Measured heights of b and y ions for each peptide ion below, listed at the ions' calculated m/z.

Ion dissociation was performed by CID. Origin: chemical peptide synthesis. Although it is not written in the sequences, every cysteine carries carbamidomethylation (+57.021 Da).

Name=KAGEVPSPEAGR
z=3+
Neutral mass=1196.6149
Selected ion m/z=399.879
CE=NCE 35
mz 116.574 | y 1 | assignment y2²⁺
mz 129.084 | y 16 | assignment b3²⁺
mz 152.092 | y 1 | assignment y3²⁺
mz 175.119 | y 20 | assignment y1
mz 200.139 | y 8 | assignment b2
mz 232.140 | y 3 | assignment y2
mz 243.140 | y 4 | assignment b5²⁺
mz 257.161 | y 3 | assignment b3
mz 265.140 | y 100 | assignment y5²⁺
mz 291.666 | y 42 | assignment b6²⁺
mz 303.178 | y 8 | assignment y3
mz 335.182 | y 50 | assignment b7²⁺
mz 357.182 | y 53 | assignment y7²⁺
mz 386.203 | y 11 | assignment b4
mz 406.717 | y 4 | assignment y8²⁺
mz 432.220 | y 7 | assignment y4
mz 448.230 | y 8 | assignment b9²⁺
mz 471.238 | y 5 | assignment y9²⁺
mz 483.748 | y 11 | assignment b10²⁺
mz 485.272 | y 35 | assignment b5
mz 499.749 | y 16 | assignment y10²⁺
mz 512.259 | y 4 | assignment b11²⁺
mz 529.273 | y 31 | assignment y5
mz 582.325 | y 6 | assignment b6
mz 616.305 | y 3 | assignment y6
mz 669.357 | y 39 | assignment b7
mz 713.358 | y 2 | assignment y7
mz 766.409 | y 1 | assignment b8
mz 895.452 | y 1 | assignment b9
END

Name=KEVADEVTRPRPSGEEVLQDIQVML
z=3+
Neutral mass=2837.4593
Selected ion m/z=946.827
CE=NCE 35
mz 272.142 | y 1 | assignment b5²⁺
mz 357.213 | y 8 | assignment b3
mz 362.211 | y 3 | assignment y3
mz 386.198 | y 6 | assignment b7²⁺
mz 428.250 | y 3 | assignment b4
mz 490.269 | y 6 | assignment y4
mz 543.277 | y 6 | assignment b5
mz 563.299 | y 4 | assignment b10²⁺
mz 603.353 | y 6 | assignment y5
mz 641.349 | y 7 | assignment b11²⁺
mz 672.320 | y 4 | assignment b6
mz 718.380 | y 20 | assignment y6
mz 733.392 | y 5 | assignment b13²⁺
mz 771.388 | y 10 | assignment b7
mz 826.424 | y 84 | assignment b15²⁺
mz 846.439 | y 22 | assignment y7
mz 857.446 | y 11 | assignment y15²⁺
mz 872.436 | y 78 | assignment b8
mz 940.479 | y 1 | assignment b17²⁺
mz 959.523 | y 4 | assignment y8
mz 997.021 | y 25 | assignment b18²⁺
mz 1028.537 | y 17 | assignment b9
mz 1034.546 | y 6 | assignment y18²⁺
mz 1058.591 | y 6 | assignment y9
mz 1061.050 | y 29 | assignment b19²⁺
mz 1118.564 | y 61 | assignment b20²⁺
mz 1125.590 | y 10 | assignment b10
mz 1148.602 | y 23 | assignment y20²⁺
mz 1175.106 | y 72 | assignment b21²⁺
mz 1187.634 | y 5 | assignment y10
mz 1206.115 | y 14 | assignment y21²⁺
mz 1239.135 | y 92 | assignment b22²⁺
mz 1241.634 | y 14 | assignment y22²⁺
mz 1281.691 | y 6 | assignment b11
mz 1288.669 | y 100 | assignment b23²⁺
mz 1291.168 | y 26 | assignment y23²⁺
mz 1316.677 | y 3 | assignment y11
mz 1354.190 | y 14 | assignment b24²⁺
mz 1355.689 | y 27 | assignment y24²⁺
mz 1373.698 | y 1 | assignment y12
mz 1378.744 | y 6 | assignment b12
mz 1460.730 | y 1 | assignment y13
mz 1465.776 | y 4 | assignment b13
mz 1522.797 | y 1 | assignment b14
mz 1557.783 | y 2 | assignment y14
mz 1651.840 | y 2 | assignment b15
mz 1810.937 | y 1 | assignment y16
END

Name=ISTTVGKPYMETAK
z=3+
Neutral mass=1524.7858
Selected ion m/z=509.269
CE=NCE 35
mz 147.113 | y 1 | assignment y1
mz 160.102 | y 1 | assignment y3²⁺
mz 201.123 | y 8 | assignment b2
mz 218.150 | y 1 | assignment y2
mz 224.624 | y 1 | assignment y4²⁺
mz 290.144 | y 1 | assignment y5²⁺
mz 302.171 | y 1 | assignment b3
mz 319.198 | y 1 | assignment y3
mz 344.205 | y 1 | assignment b7²⁺
mz 371.676 | y 1 | assignment y6²⁺
mz 392.732 | y 1 | assignment b8²⁺
mz 403.219 | y 1 | assignment b4
mz 420.202 | y 7 | assignment y7²⁺
mz 448.240 | y 1 | assignment y4
mz 474.263 | y 1 | assignment b9²⁺
mz 484.250 | y 8 | assignment y8²⁺
mz 502.287 | y 1 | assignment b5
mz 512.760 | y 1 | assignment y9²⁺
mz 539.784 | y 1 | assignment b10²⁺
mz 559.309 | y 1 | assignment b6
mz 562.294 | y 16 | assignment y10²⁺
mz 579.281 | y 1 | assignment y5
mz 604.305 | y 1 | assignment b11²⁺
mz 612.818 | y 38 | assignment y11²⁺
mz 654.829 | y 4 | assignment b12²⁺
mz 663.342 | y 100 | assignment y12²⁺
mz 687.404 | y 2 | assignment b7
mz 690.347 | y 1 | assignment b13²⁺
mz 706.858 | y 42 | assignment y13²⁺
mz 742.344 | y 1 | assignment y6
mz 784.456 | y 1 | assignment b8
mz 839.397 | y 7 | assignment y7
mz 947.520 | y 1 | assignment b9
mz 967.492 | y 1 | assignment y8
mz 1024.513 | y 1 | assignment y9
mz 1078.560 | y 1 | assignment b10
mz 1123.582 | y 1 | assignment y10
END

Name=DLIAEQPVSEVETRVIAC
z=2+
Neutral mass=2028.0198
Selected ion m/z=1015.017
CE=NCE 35
mz 342.202 | y 5 | assignment b3
mz 363.170 | y 4 | assignment y3
mz 413.239 | y 7 | assignment b4
mz 462.238 | y 3 | assignment y4
mz 538.774 | y 1 | assignment y9²⁺
mz 542.282 | y 12 | assignment b5
mz 582.290 | y 1 | assignment y10²⁺
mz 618.339 | y 15 | assignment y5
mz 670.341 | y 27 | assignment b6
mz 680.350 | y 1 | assignment y12²⁺
mz 719.387 | y 23 | assignment y6
mz 744.380 | y 3 | assignment y13²⁺
mz 767.393 | y 3 | assignment b7
mz 784.402 | y 24 | assignment b14²⁺
mz 808.901 | y 2 | assignment y14²⁺
mz 848.429 | y 28 | assignment y7
mz 866.462 | y 14 | assignment b8
mz 890.478 | y 87 | assignment b16²⁺
mz 900.962 | y 6 | assignment y16²⁺
mz 925.997 | y 88 | assignment b17²⁺
mz 947.498 | y 18 | assignment y8
mz 953.494 | y 8 | assignment b9
mz 957.504 | y 4 | assignment y17²⁺
mz 1076.541 | y 10 | assignment y9
mz 1082.536 | y 8 | assignment b10
mz 1163.573 | y 34 | assignment y10
mz 1181.605 | y 21 | assignment b11
mz 1262.641 | y 4 | assignment y11
mz 1310.647 | y 11 | assignment b12
mz 1359.694 | y 100 | assignment y12
mz 1411.695 | y 8 | assignment b13
mz 1487.752 | y 16 | assignment y13
mz 1567.796 | y 11 | assignment b14
mz 1616.795 | y 6 | assignment y14
mz 1666.865 | y 19 | assignment b15
mz 1687.832 | y 4 | assignment y15
mz 1779.949 | y 34 | assignment b16
mz 1800.916 | y 1 | assignment y16
mz 1850.986 | y 4 | assignment b17
mz 1914.000 | y 1 | assignment y17
END

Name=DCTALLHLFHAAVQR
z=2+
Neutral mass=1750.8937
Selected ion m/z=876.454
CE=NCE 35
mz 276.065 | y 3 | assignment b2
mz 303.178 | y 4 | assignment y2
mz 377.113 | y 3 | assignment b3
mz 402.246 | y 7 | assignment y3
mz 406.192 | y 1 | assignment b7²⁺
mz 448.150 | y 8 | assignment b4
mz 471.269 | y 2 | assignment y8²⁺
mz 473.283 | y 14 | assignment y4
mz 536.268 | y 1 | assignment b9²⁺
mz 539.799 | y 7 | assignment y9²⁺
mz 544.320 | y 35 | assignment y5
mz 561.234 | y 24 | assignment b5
mz 596.341 | y 13 | assignment y10²⁺
mz 604.798 | y 4 | assignment b10²⁺
mz 640.316 | y 4 | assignment b11²⁺
mz 652.883 | y 11 | assignment y11²⁺
mz 674.318 | y 20 | assignment b6
mz 681.379 | y 54 | assignment y6
mz 688.401 | y 10 | assignment y12²⁺
mz 725.369 | y 5 | assignment b13²⁺
mz 738.925 | y 15 | assignment y13²⁺
mz 789.398 | y 7 | assignment b14²⁺
mz 811.377 | y 68 | assignment b7
mz 828.448 | y 94 | assignment y7
mz 924.461 | y 48 | assignment b8
mz 941.532 | y 70 | assignment y8
mz 1071.529 | y 27 | assignment b9
mz 1078.590 | y 100 | assignment y9
mz 1191.675 | y 47 | assignment y10
mz 1208.588 | y 19 | assignment b10
mz 1279.625 | y 13 | assignment b11
mz 1304.759 | y 11 | assignment y11
mz 1350.662 | y 10 | assignment b12
mz 1375.796 | y 2 | assignment y12
mz 1449.731 | y 8 | assignment b13
mz 1476.843 | y 2 | assignment y13
mz 1577.789 | y 5 | assignment b14
END

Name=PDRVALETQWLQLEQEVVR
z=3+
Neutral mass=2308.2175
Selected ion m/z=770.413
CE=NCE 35
mz 234.632 | y 1 | assignment b4²⁺
mz 270.150 | y 1 | assignment b5²⁺
mz 274.187 | y 29 | assignment y2
mz 315.682 | y 2 | assignment y5²⁺
mz 326.692 | y 5 | assignment b6²⁺
mz 369.188 | y 10 | assignment b3
mz 373.256 | y 15 | assignment y3
mz 380.203 | y 1 | assignment y6²⁺
mz 391.214 | y 2 | assignment b7²⁺
mz 436.745 | y 4 | assignment y7²⁺
mz 441.738 | y 6 | assignment b8²⁺
mz 468.257 | y 9 | assignment b4
mz 500.775 | y 11 | assignment y8²⁺
mz 502.298 | y 35 | assignment y4
mz 505.767 | y 14 | assignment b9²⁺
mz 539.294 | y 12 | assignment b5
mz 557.317 | y 13 | assignment y9²⁺
mz 598.807 | y 57 | assignment b10²⁺
mz 630.357 | y 51 | assignment y5
mz 650.356 | y 21 | assignment y10²⁺
mz 652.378 | y 20 | assignment b6
mz 655.349 | y 78 | assignment b11²⁺
mz 714.386 | y 14 | assignment y11²⁺
mz 719.378 | y 86 | assignment b12²⁺
mz 759.400 | y 96 | assignment y6
mz 764.910 | y 1 | assignment y12²⁺
mz 781.420 | y 32 | assignment b7
mz 829.431 | y 7 | assignment y13²⁺
mz 840.441 | y 35 | assignment b14²⁺
mz 872.484 | y 86 | assignment y7
mz 882.468 | y 10 | assignment b8
mz 885.973 | y 7 | assignment y14²⁺
mz 904.471 | y 32 | assignment b15²⁺
mz 921.491 | y 2 | assignment y15²⁺
mz 968.992 | y 57 | assignment b16²⁺
mz 1000.542 | y 100 | assignment y8
mz 1010.527 | y 44 | assignment b9
mz 1018.526 | y 63 | assignment b17²⁺
mz 1049.076 | y 12 | assignment y17²⁺
mz 1068.060 | y 24 | assignment b18²⁺
mz 1106.590 | y 3 | assignment y18²⁺
mz 1113.626 | y 50 | assignment y9
mz 1196.606 | y 17 | assignment b10
mz 1299.706 | y 16 | assignment y10
mz 1309.690 | y 18 | assignment b11
mz 1427.764 | y 1 | assignment y11
mz 1437.749 | y 5 | assignment b12
mz 1528.812 | y 1 | assignment y12
mz 1550.833 | y 3 | assignment b13
mz 1679.875 | y 1 | assignment b14
END

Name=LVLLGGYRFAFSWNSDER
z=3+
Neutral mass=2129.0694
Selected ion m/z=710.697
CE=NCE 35
mz 210.098 | y 1 | assignment y3²⁺
mz 213.160 | y 6 | assignment b2
mz 304.162 | y 6 | assignment y2
mz 326.244 | y 11 | assignment b3
mz 403.675 | y 2 | assignment y6²⁺
mz 419.188 | y 3 | assignment y3
mz 439.328 | y 12 | assignment b4
mz 447.191 | y 4 | assignment y7²⁺
mz 496.349 | y 10 | assignment b5
mz 506.221 | y 9 | assignment y4
mz 510.305 | y 7 | assignment b9²⁺
mz 520.725 | y 11 | assignment y8²⁺
mz 553.371 | y 6 | assignment b6
mz 556.244 | y 4 | assignment y9²⁺
mz 619.358 | y 14 | assignment b11²⁺
mz 629.778 | y 8 | assignment y10²⁺
mz 662.874 | y 10 | assignment b12²⁺
mz 716.434 | y 1 | assignment b7
mz 755.914 | y 12 | assignment b13²⁺
mz 789.360 | y 7 | assignment y12²⁺
mz 806.343 | y 11 | assignment y6
mz 817.871 | y 14 | assignment y13²⁺
mz 846.382 | y 100 | assignment y14²⁺
mz 856.451 | y 4 | assignment b15²⁺
mz 872.535 | y 7 | assignment b8
mz 893.375 | y 13 | assignment y7
mz 902.924 | y 14 | assignment y15²⁺
mz 913.965 | y 5 | assignment b16²⁺
mz 959.466 | y 83 | assignment y16²⁺
mz 978.486 | y 5 | assignment b17²⁺
mz 1009.000 | y 3 | assignment y17²⁺
mz 1019.604 | y 1 | assignment b9
mz 1040.443 | y 10 | assignment y8
mz 1090.641 | y 6 | assignment b10
mz 1111.480 | y 2 | assignment y9
mz 1237.709 | y 4 | assignment b11
mz 1258.549 | y 1 | assignment y10
mz 1324.741 | y 2 | assignment b12
mz 1510.821 | y 1 | assignment b13
END

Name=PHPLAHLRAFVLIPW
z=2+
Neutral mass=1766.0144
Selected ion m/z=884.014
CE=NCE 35
mz 302.150 | y 17 | assignment y2
mz 332.172 | y 1 | assignment b3
mz 415.234 | y 3 | assignment y3
mz 445.256 | y 1 | assignment b4
mz 497.291 | y 1 | assignment b9²⁺
mz 501.300 | y 1 | assignment y8²⁺
mz 516.293 | y 2 | assignment b5
mz 528.318 | y 3 | assignment y4
mz 557.842 | y 1 | assignment y9²⁺
mz 570.825 | y 1 | assignment b10²⁺
mz 620.359 | y 11 | assignment b11²⁺
mz 626.372 | y 2 | assignment y10²⁺
mz 627.386 | y 3 | assignment y5
mz 653.352 | y 3 | assignment b6
mz 676.901 | y 39 | assignment b12²⁺
mz 718.432 | y 6 | assignment y12²⁺
mz 733.443 | y 100 | assignment b13²⁺
mz 766.436 | y 11 | assignment b7
mz 774.455 | y 5 | assignment y6
mz 781.970 | y 54 | assignment b14²⁺
mz 835.488 | y 6 | assignment y14²⁺
mz 845.492 | y 7 | assignment y7
mz 922.537 | y 3 | assignment b8
mz 993.574 | y 3 | assignment b9
mz 1001.593 | y 3 | assignment y8
mz 1114.677 | y 2 | assignment y9
mz 1140.642 | y 3 | assignment b10
mz 1239.711 | y 5 | assignment b11
mz 1251.736 | y 3 | assignment y10
mz 1322.773 | y 2 | assignment y11
mz 1352.795 | y 5 | assignment b12
mz 1435.857 | y 2 | assignment y12
mz 1465.879 | y 40 | assignment b13
mz 1532.910 | y 5 | assignment y13
mz 1562.932 | y 1 | assignment b14
END

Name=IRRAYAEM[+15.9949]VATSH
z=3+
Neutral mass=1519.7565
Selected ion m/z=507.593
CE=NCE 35
mz 156.077 | y 23 | assignment y1
mz 243.109 | y 5 | assignment y2
mz 249.169 | y 3 | assignment b4²⁺
mz 270.192 | y 1 | assignment b2
mz 330.701 | y 3 | assignment b5²⁺
mz 366.219 | y 1 | assignment b6²⁺
mz 415.194 | y 9 | assignment y4
mz 426.294 | y 2 | assignment b3
mz 430.741 | y 30 | assignment b7²⁺
mz 431.192 | y 30 | assignment y8²⁺
mz 514.262 | y 3 | assignment y5
mz 589.311 | y 11 | assignment b10²⁺
mz 626.293 | y 10 | assignment y11²⁺
mz 639.835 | y 33 | assignment b11²⁺
mz 660.394 | y 10 | assignment b5
mz 661.297 | y 25 | assignment y6
mz 683.351 | y 100 | assignment b12²⁺
mz 790.340 | y 1 | assignment y7
mz 860.474 | y 3 | assignment b7
mz 861.377 | y 1 | assignment y8
mz 1095.478 | y 2 | assignment y10
END